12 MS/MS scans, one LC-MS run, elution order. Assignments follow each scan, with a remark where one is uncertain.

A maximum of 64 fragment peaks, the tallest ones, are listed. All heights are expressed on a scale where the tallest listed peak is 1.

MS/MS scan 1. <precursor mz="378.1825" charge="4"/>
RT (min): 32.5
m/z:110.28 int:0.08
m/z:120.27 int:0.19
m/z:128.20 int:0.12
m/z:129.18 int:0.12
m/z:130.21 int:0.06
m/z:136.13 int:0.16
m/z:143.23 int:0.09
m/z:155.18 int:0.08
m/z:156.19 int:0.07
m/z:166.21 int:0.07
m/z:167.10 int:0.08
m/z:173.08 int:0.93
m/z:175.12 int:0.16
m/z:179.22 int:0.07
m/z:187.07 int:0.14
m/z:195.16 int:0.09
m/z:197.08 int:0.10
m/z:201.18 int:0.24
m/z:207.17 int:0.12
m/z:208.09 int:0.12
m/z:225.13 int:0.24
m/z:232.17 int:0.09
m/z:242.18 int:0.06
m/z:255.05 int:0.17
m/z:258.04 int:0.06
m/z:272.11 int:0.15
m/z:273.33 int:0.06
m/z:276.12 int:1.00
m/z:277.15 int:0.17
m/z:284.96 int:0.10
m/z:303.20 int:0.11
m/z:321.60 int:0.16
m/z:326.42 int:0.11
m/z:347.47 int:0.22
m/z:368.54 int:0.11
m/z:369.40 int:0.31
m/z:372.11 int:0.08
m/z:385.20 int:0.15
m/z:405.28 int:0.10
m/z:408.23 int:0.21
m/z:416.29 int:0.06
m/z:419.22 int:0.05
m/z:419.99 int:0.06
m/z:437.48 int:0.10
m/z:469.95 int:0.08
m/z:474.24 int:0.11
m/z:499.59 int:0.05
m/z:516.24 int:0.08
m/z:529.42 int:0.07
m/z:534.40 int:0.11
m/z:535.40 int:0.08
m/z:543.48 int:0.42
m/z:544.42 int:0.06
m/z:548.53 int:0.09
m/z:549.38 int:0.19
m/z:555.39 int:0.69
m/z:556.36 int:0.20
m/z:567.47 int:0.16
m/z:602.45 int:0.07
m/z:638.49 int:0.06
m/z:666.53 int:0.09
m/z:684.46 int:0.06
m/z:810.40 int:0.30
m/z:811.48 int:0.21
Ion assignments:
- y2, 276.12
- a2, 173.08
- y8^2, 543.48
- b2, 201.18
- Imm-F, 120.27
- y1, 175.12
- y10^3, 437.48
- y6^2, 405.28
- y7^2, 469.95
Candidate sequences:
- SISHFEDRFDTR (strong)
Monoisotopic mass: 1508.7008 Da; Explained intensity: 32%; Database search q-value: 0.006

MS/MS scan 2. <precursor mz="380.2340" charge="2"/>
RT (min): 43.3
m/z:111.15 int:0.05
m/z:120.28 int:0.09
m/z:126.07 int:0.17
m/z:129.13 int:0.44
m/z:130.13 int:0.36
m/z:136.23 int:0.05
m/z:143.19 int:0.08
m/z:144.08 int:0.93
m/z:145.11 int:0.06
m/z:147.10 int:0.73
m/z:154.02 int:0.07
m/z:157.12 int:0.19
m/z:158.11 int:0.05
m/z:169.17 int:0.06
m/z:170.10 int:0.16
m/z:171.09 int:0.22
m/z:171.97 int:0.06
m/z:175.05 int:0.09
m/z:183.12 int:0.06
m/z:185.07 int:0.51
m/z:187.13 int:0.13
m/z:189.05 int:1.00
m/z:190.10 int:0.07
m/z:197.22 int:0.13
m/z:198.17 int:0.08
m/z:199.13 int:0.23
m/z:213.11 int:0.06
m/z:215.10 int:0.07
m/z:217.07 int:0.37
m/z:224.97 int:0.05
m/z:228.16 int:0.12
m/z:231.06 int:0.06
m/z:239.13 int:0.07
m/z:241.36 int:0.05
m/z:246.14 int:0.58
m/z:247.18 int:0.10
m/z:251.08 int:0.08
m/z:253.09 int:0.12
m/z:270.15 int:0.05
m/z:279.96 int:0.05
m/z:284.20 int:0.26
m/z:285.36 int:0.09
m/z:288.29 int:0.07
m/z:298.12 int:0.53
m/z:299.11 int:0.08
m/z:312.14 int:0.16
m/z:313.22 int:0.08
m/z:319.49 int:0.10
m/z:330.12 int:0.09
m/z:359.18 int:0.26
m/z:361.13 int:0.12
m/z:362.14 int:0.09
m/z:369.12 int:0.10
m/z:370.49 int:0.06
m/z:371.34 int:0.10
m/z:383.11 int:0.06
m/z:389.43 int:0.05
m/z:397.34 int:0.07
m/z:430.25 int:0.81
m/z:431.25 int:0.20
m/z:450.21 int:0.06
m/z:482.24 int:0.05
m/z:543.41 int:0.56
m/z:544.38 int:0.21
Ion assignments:
- a2, 189.05
- y4, 430.25
- y1, 147.10
- y2, 246.14
- y5, 543.41
- y1-H2O, 129.13
- b2, 217.07
- y3, 359.18
- b2-H2O, 199.13
- y5 M+1, 544.38
- y4 M+1, 431.25
- b3-H2O, 312.14
- y2-H2O, 228.16
- precursor-H2O^2, 371.34
- b3, 330.12
- b4-H2O, 383.11
Candidate sequences:
- DTLALVK (strong)
Monoisotopic mass: 758.4538 Da; Explained intensity: 49%; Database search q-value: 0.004

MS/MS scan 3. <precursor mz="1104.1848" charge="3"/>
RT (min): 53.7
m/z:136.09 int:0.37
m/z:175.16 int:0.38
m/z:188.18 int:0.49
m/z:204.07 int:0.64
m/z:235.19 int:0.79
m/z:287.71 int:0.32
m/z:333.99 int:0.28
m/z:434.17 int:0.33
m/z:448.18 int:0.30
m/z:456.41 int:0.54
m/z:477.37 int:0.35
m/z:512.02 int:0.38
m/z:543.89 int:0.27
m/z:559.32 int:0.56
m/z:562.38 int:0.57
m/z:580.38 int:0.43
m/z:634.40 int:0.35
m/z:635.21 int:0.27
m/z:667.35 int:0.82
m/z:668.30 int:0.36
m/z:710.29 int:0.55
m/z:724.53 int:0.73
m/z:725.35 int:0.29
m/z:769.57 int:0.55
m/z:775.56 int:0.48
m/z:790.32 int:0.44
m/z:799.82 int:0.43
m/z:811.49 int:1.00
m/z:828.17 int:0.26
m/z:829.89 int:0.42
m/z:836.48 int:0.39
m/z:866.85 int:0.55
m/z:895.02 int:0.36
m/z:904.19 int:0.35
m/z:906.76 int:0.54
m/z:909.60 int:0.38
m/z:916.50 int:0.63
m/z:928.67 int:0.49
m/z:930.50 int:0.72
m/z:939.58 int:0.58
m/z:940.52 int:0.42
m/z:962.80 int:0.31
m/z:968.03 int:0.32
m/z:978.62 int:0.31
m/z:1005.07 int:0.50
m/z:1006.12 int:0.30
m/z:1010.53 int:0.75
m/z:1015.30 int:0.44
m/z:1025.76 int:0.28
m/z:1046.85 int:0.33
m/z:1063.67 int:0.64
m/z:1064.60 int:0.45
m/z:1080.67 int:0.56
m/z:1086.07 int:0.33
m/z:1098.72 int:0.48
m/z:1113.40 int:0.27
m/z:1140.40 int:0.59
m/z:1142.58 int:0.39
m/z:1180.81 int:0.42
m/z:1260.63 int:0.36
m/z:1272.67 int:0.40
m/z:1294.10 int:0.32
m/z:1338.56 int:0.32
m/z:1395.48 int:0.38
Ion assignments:
- y8, 811.49
- y6, 667.35
- a2, 235.19
- y10, 1010.53
- y7, 724.53
- y9, 939.58
- y4, 456.41
- y9 M+1, 940.52
- y1, 175.16
- Imm-Y, 136.09
- y6 M+1, 668.30
- y12, 1260.63
- b23^2, 1294.10
- b4, 448.18
- y7 M+1, 725.35
- b18^2, 1025.76
- y6^2, 333.99
Candidate sequences:
- VYGQQQVM(ox)AHQM(ox)SISMAQSYAQSGPNPALR (very weak)
- VYGQQQVM(ox)AHQMSISM(ox)AQSYAQSGPNPALR (very weak)
- VYGQQQVMAHQM(ox)SISM(ox)AQSYAQSGPNPALR (very weak)
Species: Methylorubrum extorquens

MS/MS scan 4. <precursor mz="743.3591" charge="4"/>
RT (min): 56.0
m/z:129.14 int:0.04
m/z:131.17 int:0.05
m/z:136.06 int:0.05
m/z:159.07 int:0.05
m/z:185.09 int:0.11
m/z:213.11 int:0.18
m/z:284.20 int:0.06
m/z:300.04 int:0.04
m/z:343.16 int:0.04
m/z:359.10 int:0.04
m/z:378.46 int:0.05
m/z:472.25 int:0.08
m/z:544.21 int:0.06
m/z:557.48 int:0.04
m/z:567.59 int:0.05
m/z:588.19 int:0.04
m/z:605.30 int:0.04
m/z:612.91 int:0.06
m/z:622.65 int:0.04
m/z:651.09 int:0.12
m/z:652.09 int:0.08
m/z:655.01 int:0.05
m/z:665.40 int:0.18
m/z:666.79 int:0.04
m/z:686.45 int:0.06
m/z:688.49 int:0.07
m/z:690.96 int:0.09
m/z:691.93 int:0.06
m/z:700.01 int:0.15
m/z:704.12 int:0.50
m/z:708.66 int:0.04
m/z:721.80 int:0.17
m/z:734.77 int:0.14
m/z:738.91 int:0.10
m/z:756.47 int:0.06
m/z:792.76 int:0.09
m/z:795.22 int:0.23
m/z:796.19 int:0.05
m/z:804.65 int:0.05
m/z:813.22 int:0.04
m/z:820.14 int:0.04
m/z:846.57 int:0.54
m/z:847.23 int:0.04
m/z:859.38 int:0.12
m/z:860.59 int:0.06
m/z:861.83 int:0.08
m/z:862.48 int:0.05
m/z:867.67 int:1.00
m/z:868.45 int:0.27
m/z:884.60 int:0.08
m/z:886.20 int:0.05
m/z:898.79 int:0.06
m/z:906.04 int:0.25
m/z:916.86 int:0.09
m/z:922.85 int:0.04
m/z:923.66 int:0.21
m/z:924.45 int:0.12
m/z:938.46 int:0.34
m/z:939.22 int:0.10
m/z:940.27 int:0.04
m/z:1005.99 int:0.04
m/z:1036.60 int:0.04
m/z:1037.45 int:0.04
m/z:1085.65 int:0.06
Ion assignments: none
Candidate sequences: unknown

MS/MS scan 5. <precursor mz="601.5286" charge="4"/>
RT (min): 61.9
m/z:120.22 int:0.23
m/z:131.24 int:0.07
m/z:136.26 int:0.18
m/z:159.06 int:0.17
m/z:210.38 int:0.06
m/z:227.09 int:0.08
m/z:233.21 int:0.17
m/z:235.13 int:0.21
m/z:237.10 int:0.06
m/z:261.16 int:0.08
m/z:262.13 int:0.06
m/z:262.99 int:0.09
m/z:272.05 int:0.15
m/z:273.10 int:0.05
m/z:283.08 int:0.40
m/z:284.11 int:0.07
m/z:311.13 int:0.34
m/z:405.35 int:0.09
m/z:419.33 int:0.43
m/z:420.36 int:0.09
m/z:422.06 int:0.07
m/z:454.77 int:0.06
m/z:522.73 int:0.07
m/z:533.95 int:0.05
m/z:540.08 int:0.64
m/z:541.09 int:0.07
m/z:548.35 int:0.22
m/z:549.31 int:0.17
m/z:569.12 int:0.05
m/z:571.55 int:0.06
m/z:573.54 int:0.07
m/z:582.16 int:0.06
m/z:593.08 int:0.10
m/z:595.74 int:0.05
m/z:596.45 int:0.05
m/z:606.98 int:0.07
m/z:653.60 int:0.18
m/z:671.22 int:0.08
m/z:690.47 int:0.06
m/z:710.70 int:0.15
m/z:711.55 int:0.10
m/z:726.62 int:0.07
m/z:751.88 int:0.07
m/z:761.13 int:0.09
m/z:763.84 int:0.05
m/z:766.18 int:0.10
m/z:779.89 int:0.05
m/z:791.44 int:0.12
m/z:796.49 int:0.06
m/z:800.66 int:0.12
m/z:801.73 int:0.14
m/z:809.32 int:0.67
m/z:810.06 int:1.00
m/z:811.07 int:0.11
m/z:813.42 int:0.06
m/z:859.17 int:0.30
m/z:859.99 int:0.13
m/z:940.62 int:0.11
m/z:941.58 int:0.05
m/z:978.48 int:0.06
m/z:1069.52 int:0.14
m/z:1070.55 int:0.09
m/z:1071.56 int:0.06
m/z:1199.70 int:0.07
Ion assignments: none
Candidate sequences: no confident match

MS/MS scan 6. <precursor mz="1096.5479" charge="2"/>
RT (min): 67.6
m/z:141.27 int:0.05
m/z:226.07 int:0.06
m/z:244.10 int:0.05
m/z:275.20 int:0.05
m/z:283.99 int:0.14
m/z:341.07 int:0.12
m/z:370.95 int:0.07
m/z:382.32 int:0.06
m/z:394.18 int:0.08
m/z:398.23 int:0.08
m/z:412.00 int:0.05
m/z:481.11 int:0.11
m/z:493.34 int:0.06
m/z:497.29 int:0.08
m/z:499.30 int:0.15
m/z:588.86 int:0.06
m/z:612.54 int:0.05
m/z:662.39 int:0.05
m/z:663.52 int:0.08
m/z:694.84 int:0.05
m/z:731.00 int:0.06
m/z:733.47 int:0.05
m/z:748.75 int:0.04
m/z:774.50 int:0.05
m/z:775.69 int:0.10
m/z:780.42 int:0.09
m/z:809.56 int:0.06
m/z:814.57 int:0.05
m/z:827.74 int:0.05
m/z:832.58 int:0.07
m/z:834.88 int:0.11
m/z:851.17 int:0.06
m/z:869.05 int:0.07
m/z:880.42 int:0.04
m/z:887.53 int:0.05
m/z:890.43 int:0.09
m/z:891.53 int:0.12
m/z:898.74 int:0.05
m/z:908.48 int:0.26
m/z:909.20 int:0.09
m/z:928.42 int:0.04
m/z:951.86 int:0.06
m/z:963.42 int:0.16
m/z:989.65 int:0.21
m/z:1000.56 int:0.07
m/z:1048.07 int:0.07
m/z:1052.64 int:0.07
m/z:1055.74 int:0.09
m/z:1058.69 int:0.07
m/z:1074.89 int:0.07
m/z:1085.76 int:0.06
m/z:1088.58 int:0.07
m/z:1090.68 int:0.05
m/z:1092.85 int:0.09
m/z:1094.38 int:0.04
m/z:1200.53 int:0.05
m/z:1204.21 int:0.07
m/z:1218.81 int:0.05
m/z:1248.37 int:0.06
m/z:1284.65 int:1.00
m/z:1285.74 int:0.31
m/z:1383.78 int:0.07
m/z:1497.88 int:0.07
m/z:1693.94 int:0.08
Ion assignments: none
Candidate sequences: unassigned

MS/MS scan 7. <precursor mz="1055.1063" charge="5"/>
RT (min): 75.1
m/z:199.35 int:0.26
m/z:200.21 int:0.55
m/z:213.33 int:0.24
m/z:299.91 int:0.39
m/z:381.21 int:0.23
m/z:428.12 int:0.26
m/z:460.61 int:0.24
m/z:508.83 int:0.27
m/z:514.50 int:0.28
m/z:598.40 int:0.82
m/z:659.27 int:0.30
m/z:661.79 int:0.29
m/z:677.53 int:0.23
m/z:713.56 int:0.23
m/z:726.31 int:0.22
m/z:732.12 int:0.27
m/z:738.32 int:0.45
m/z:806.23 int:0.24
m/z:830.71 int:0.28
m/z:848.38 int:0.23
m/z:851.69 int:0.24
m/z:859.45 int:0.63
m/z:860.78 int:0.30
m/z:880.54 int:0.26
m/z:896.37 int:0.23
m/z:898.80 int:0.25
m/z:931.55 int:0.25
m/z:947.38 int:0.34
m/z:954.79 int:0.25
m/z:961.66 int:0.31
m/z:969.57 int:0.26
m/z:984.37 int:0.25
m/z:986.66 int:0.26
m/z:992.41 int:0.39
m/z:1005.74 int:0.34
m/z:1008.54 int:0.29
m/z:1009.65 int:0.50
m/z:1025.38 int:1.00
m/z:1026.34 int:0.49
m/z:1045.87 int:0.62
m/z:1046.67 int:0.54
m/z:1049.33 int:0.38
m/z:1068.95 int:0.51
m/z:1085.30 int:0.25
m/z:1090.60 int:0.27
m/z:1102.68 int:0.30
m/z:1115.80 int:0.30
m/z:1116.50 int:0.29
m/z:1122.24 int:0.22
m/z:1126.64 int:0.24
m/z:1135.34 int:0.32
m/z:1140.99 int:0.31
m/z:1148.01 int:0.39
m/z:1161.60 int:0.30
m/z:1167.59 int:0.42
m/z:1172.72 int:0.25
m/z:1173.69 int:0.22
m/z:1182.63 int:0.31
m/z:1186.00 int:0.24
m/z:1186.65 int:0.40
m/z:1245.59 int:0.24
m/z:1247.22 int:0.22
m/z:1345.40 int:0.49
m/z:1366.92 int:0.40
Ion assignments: none
Candidate sequences: unknown

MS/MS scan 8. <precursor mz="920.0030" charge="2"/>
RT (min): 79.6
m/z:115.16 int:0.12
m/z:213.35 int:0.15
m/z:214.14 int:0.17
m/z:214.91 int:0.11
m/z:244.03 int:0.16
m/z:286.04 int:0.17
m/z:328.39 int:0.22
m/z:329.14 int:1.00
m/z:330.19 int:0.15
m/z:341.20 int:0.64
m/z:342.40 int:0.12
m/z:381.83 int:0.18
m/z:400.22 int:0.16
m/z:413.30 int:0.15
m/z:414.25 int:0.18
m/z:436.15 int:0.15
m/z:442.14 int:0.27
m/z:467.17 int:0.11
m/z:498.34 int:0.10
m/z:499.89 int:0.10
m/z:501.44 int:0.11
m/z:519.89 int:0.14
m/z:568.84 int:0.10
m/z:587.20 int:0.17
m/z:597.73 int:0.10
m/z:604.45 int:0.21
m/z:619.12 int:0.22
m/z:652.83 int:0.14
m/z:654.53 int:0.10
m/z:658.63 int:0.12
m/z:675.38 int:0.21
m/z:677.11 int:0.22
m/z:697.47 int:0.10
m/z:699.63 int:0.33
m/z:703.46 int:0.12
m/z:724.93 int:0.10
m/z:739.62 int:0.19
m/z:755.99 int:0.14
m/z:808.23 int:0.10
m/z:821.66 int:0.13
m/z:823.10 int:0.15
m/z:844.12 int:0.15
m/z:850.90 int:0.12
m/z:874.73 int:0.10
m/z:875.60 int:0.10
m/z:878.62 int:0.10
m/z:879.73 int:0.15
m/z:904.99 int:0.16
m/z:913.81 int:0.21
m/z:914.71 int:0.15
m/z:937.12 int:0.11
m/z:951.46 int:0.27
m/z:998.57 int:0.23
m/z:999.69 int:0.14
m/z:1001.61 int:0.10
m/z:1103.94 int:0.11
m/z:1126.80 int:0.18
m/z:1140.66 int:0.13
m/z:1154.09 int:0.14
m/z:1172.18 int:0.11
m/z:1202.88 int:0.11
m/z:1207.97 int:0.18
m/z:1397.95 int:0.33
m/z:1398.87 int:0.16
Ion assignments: none
Candidate sequences: unidentified

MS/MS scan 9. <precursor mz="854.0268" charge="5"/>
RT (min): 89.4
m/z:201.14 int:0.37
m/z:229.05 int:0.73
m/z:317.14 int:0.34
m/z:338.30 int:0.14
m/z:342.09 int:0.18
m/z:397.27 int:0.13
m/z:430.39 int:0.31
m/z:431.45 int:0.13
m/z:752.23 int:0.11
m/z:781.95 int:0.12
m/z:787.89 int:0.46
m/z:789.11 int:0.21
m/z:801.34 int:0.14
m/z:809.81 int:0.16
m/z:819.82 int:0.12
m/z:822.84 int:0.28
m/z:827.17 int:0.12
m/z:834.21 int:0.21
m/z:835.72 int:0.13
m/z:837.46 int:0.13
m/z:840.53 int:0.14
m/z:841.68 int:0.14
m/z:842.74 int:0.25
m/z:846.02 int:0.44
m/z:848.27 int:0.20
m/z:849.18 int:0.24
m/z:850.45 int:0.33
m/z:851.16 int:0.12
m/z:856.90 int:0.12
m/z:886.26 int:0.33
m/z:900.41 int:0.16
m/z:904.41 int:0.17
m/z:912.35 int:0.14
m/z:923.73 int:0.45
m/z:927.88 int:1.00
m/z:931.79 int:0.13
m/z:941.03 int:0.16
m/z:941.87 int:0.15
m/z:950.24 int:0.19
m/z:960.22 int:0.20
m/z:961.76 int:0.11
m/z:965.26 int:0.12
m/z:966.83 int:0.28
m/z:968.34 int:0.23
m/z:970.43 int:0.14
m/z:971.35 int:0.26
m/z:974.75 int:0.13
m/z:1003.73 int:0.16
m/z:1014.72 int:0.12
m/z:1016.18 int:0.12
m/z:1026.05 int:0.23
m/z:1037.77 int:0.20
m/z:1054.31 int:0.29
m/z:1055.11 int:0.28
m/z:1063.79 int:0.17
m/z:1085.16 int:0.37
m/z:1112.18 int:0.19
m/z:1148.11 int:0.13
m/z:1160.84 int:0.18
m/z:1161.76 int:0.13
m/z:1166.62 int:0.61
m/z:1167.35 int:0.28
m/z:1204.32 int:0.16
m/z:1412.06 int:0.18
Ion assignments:
- b2, 229.05
- y13^2, 787.89
- a2, 201.14
- y3, 317.14
- y8, 886.26
- precursor-H2O^5, 850.45
- y4, 430.39
- y19^2, 1054.31
- b3, 342.09
- y27^3, 1003.73
Candidate sequences:
- VELMSPLGENSTIQGFVDKNPAGGIHHVC(cam)YEVEDIIAAR (strong)
Monoisotopic mass: 4265.0885 Da; Explained intensity: 24%; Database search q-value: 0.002; Species: Methylorubrum extorquens

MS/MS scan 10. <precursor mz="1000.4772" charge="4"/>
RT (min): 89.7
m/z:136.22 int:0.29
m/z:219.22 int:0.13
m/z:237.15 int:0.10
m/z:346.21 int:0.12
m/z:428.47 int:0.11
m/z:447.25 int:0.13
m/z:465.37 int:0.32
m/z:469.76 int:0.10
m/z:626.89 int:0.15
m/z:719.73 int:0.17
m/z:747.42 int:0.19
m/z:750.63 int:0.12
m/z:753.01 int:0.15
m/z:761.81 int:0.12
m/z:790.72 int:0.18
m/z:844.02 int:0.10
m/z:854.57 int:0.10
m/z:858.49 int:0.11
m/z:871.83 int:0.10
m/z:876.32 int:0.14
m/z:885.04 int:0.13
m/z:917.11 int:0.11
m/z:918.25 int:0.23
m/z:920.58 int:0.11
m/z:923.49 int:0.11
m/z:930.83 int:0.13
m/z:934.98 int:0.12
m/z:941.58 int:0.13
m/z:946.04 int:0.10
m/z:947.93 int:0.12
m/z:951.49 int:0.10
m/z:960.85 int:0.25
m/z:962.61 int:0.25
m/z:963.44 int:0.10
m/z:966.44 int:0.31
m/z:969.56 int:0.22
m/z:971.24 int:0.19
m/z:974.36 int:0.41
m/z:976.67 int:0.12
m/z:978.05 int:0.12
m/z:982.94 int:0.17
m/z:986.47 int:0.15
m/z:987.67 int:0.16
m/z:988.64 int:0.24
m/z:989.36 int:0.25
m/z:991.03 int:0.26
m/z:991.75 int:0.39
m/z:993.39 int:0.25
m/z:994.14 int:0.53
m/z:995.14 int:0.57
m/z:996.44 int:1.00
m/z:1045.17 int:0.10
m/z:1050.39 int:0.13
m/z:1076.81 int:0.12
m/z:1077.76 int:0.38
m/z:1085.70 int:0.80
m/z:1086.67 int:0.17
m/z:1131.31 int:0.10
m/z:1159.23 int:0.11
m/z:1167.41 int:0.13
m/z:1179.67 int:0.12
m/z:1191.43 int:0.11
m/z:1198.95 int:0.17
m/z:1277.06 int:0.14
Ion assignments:
- y21^2, 1077.76
- b4, 465.37
- Imm-Y, 136.22
- y19^2, 993.39
- b7, 747.42
- b4-H2O, 447.25
- b3-H2O, 346.21
- y10, 1191.43
- y22^2, 1159.23
Candidate sequences:
- VTYTPGQPYVGATLSM(ox)YPAPGSHGGMGNFIAWDNLQGK (weak)

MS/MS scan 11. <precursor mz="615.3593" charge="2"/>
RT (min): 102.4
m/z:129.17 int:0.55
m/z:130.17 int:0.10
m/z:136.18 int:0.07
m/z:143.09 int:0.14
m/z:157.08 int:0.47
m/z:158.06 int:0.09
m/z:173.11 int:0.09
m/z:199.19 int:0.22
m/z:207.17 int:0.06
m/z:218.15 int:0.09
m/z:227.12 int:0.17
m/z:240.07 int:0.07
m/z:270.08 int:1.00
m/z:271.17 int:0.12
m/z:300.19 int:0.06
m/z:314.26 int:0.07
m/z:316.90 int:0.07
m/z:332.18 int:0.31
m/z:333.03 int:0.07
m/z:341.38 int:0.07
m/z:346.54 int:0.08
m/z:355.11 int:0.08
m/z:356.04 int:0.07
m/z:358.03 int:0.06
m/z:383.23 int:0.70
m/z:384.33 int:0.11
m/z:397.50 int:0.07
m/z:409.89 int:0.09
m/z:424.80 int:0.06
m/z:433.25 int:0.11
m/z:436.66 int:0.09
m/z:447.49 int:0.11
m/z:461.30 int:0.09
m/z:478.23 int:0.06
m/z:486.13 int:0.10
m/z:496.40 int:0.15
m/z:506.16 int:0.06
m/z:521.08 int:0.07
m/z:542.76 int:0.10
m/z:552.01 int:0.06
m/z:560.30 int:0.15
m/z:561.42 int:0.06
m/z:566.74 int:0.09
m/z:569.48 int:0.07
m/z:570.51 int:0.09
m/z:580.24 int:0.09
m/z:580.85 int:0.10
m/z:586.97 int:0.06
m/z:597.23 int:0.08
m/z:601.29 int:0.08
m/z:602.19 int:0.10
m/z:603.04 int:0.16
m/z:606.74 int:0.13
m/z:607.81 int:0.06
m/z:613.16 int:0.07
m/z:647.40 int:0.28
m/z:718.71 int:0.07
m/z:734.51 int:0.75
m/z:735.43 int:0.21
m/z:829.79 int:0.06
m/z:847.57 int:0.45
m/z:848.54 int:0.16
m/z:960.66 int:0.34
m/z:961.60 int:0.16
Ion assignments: none
Candidate sequences: not identified

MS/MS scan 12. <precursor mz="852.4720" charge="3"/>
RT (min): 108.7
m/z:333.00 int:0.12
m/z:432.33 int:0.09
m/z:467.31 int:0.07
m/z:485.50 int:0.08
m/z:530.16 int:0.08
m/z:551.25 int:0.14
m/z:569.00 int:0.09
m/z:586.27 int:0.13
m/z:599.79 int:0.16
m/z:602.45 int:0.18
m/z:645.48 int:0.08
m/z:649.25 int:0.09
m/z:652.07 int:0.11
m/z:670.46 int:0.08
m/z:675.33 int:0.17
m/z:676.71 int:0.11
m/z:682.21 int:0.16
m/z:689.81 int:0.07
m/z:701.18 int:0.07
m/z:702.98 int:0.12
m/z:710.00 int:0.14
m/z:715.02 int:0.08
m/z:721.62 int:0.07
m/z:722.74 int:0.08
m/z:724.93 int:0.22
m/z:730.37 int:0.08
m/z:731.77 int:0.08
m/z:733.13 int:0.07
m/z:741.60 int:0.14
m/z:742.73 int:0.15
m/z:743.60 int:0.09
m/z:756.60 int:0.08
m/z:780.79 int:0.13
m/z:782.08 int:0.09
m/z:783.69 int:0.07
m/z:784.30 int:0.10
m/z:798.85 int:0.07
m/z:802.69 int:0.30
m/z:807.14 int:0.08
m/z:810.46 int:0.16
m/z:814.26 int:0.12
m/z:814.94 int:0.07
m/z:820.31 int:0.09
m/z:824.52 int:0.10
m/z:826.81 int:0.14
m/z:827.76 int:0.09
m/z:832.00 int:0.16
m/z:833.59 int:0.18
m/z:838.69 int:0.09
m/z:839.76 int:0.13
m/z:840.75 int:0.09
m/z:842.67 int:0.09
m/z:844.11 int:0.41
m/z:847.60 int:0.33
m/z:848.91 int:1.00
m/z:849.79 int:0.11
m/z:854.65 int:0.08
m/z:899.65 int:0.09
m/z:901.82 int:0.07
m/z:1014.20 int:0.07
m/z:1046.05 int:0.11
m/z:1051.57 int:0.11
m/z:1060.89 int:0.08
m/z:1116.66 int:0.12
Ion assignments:
- y8, 802.69
- y6, 602.45
- b7, 741.60
- y12, 1116.66
- y4, 432.33
- b8, 854.65
- b6, 670.46
- y9, 901.82
Candidate sequences:
- VGDWVLAIGNPFGLGGTVTVGIVSAR (strong)
Monoisotopic mass: 2554.3908 Da; Explained intensity: 13%; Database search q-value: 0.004

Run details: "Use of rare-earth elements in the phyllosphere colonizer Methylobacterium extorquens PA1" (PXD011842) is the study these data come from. The sample material stems from Methylorubrum extorquens PA1. Sample details: strain: PA1; material: bacterial cells; setting: in planta (Arabidopsis thaliana phyllosphere). Cleavage enzyme: trypsin. The instrument in this experiment was Orbitrap Fusion; ions were fragmented by HCD. Expect fragment mass errors of up to 0.5 m/z.